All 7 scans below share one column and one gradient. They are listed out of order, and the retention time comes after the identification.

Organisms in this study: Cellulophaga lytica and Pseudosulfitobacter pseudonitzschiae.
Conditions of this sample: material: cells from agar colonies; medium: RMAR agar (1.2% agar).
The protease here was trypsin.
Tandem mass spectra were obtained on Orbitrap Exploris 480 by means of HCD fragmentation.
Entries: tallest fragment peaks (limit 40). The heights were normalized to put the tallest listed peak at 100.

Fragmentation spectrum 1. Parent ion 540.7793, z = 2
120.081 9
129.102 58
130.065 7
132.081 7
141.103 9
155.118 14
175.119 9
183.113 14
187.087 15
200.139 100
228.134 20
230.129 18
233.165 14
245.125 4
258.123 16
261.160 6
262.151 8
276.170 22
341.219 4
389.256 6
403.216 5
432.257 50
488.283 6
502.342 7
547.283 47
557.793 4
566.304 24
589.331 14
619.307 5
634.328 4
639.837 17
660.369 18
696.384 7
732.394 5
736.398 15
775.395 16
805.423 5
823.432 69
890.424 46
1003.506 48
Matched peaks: 175.119 is y(1), 488.283 is y(4), 589.331 is y(5), 736.398 is y(6), 823.432 is y(7), 258.123 is b(2), 805.423 is y(7)-H2O, 403.216 is y(7)-H2O^2, 230.129 is a(2), 120.081 is imm F
Top candidate: AWSFTALER
ID confidence: 0.99
Likely co-fragmented peptide: NIIFKIDDIDGISR, charge 3, m/z 540.30; its peaks: 228.134 is b(2), 262.151 is y(2), 341.219 is b(3), 432.257 is y(4), 547.283 is y(5), 660.369 is y(6), 775.395 is y(7), 890.424 is y(8), 1003.506 is y(9)
RT (min): 34.9

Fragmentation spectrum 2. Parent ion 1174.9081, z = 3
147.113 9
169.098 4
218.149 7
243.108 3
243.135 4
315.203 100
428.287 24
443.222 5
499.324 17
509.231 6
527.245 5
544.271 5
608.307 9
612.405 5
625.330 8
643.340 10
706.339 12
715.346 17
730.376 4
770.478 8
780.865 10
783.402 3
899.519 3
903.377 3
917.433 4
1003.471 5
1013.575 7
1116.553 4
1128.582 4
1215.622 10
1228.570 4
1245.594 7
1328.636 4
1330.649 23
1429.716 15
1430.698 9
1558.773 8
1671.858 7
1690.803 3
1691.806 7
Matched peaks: 147.113 is y(1), 218.149 is y(2), 315.203 is y(3), 428.287 is y(4), 499.324 is y(5), 612.405 is y(6), 770.478 is y(8), 899.519 is y(9), 1128.582 is y(11), 1215.622 is y(12), 608.307 is y(12)^2, 1330.649 is y(13), 1429.716 is y(14), 1558.773 is y(15), 1671.858 is y(16), 243.108 is b(2), 443.222 is b(4), 544.271 is b(5), 643.340 is b(6), 730.376 is b(7), 1003.471 is b(10), 1116.553 is b(11), 1245.594 is b(12), 527.245 is b(5)-NH3, 625.330 is b(6)-H2O, 783.402 is b(8)-H2O, 1228.570 is b(12)-NH3, 1328.636 is b(13)-H2O, 169.098 is int. PA, 243.135 is int. LE
Top candidate: QNSLTVSASDLETTMSSVLEVDSDNEGTIALPAK
ID confidence: 0.99
RT (min): 50.0

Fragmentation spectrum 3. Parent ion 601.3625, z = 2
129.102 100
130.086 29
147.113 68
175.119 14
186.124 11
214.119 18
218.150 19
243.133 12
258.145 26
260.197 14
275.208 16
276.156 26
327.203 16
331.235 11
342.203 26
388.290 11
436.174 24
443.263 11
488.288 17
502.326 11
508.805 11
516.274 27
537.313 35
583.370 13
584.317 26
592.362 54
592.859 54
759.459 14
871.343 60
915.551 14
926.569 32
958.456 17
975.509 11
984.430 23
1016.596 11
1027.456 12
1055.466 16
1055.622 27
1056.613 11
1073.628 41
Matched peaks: 147.113 is y(1), 276.156 is y(2), 502.326 is y(4), 759.459 is y(6), 915.551 is y(8), 1016.596 is y(9), 508.805 is y(9)^2, 1073.628 is y(10), 537.313 is y(10)^2, 186.124 is b(2), 443.263 is b(5), 926.569 is b(9), 1055.622 is b(10), 129.102 is y(1)-H2O, 130.086 is y(1)-NH3, 258.145 is y(2)-H2O, 1056.613 is y(10)-NH3, 592.362 is precursor-H2O^2, 592.859 is precursor-NH3^2, 243.133 is int. EL
Top candidate: KGTGVKELLEK
ID confidence: 0.99
RT (min): 14.9

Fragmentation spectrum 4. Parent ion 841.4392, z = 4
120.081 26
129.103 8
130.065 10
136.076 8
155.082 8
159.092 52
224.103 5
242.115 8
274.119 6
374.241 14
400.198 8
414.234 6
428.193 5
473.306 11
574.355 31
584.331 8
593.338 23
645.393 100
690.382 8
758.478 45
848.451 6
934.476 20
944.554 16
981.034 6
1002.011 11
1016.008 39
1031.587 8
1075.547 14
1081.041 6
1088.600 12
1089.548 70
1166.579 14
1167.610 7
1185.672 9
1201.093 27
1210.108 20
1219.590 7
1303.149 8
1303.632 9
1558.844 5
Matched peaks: 374.241 is y(4), 473.306 is y(5), 574.355 is y(6), 645.393 is y(7), 758.478 is y(8), 944.554 is y(9), 1031.587 is y(10), 1088.600 is y(11), 1185.672 is y(12), 593.338 is y(12)^2, 414.234 is b(4), 690.382 is b(6), 1219.590 is b(11), 1558.844 is b(14), 848.451 is b(15)^2, 934.476 is b(17)^2, 1016.008 is b(18)^2, 1089.548 is b(19)^2, 1166.579 is b(21)^2, 1210.108 is b(22)^2, 1303.149 is b(23)^2, 129.103 is y(1)-H2O, 584.331 is y(12)-H2O^2, 1081.041 is b(19)-NH3^2, 1201.093 is b(22)-H2O^2, 155.082 is int. PG, 224.103 is int. PGS-H2O, 242.115 is int. PGS, 274.119 is int. SW, 428.193 is int. PGSW, 120.081 is imm F, 136.076 is imm Y, 159.092 is imm W
Top candidate: KLGDLYLEDGDILLHGDYFPGSWLATVGGLK
ID confidence: 0.99
RT (min): 52.7

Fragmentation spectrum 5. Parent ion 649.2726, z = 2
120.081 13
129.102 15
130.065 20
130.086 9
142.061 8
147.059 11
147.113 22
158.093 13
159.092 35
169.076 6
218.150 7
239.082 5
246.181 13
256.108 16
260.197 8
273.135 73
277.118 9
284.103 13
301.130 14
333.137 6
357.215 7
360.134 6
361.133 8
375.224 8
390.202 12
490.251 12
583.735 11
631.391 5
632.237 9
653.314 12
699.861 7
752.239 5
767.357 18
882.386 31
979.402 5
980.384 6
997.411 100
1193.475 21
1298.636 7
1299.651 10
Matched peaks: 147.113 is y(1), 246.181 is y(2), 375.224 is y(3), 490.251 is y(4), 653.314 is y(5), 767.357 is y(6), 882.386 is y(7), 997.411 is y(8), 301.130 is b(2), 129.102 is y(1)-H2O, 130.086 is y(1)-NH3, 357.215 is y(3)-H2O, 979.402 is y(8)-H2O, 980.384 is y(8)-NH3, 583.735 is y(9)-NH3^2, 284.103 is b(2)-NH3, 273.135 is a(2), 159.092 is imm W
Top candidate: NWDDNYDEVK
ID confidence: 0.99
RT (min): 23.4

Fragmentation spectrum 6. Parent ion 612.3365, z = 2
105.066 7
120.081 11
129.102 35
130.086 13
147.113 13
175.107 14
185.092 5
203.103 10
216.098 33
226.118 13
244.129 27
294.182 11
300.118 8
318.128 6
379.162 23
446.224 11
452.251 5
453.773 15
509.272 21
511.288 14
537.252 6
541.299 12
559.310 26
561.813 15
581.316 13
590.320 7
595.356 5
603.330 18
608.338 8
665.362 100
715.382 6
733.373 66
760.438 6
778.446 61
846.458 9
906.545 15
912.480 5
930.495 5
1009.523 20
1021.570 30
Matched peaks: 147.113 is y(1), 294.182 is y(2), 452.251 is y(4), 509.272 is y(5), 608.338 is y(6), 665.362 is y(7), 778.446 is y(8), 906.545 is y(9), 453.773 is y(9)^2, 1021.570 is y(10), 511.288 is y(10)^2, 561.813 is y(11)^2, 203.103 is b(2), 318.128 is b(3), 446.224 is b(4), 559.310 is b(5), 930.495 is b(10), 129.102 is y(1)-H2O, 130.086 is y(1)-NH3, 760.438 is y(8)-H2O, 185.092 is b(2)-H2O, 300.118 is b(3)-H2O, 541.299 is b(5)-H2O, 912.480 is b(10)-H2O, 175.107 is a(2), 603.330 is precursor-H2O^2, 244.129 is int. DK, 120.081 is imm F
Top candidate: TTDKIGVGGTFK
ID confidence: 0.99
Likely co-fragmented peptide: SQYIPVSSTDK, charge 2, m/z 612.81; its peaks: 216.098 is b(2), 379.162 is b(3), 537.252 is y(5), 733.373 is y(7), 846.458 is y(8), 1009.523 is y(9)
RT (min): 17.0

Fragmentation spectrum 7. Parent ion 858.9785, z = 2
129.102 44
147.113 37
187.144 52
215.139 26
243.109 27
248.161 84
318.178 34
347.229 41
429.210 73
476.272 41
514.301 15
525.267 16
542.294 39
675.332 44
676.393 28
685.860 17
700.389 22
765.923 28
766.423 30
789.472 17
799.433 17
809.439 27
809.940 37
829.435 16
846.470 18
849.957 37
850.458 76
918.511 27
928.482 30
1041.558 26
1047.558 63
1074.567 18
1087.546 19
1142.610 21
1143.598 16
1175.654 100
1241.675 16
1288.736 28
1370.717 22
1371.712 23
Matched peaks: 147.113 is y(1), 248.161 is y(2), 347.229 is y(3), 476.272 is y(4), 676.393 is y(6), 789.472 is y(7), 918.511 is y(8), 1047.558 is y(9), 1175.654 is y(10), 1288.736 is y(11), 765.923 is y(13)^2, 809.439 is y(14)^2, 429.210 is b(4), 542.294 is b(5), 799.433 is b(7), 928.482 is b(8), 1041.558 is b(9), 1142.610 is b(10), 1241.675 is b(11), 1370.717 is b(12), 685.860 is b(12)^2, 129.102 is y(1)-H2O, 700.389 is y(12)-NH3^2, 525.267 is b(5)-NH3, 514.301 is a(5), 850.458 is precursor-NH3^2, 187.144 is int. IT-CO, 215.139 is int. IT, 243.109 is int. NQ, 766.423 is y(13)^2+i, 809.940 is y(14)^2+i, 1371.712 is b(12)+i
Top candidate: VSNQIKEEITVEVTK
ID confidence: 0.99
RT (min): 24.6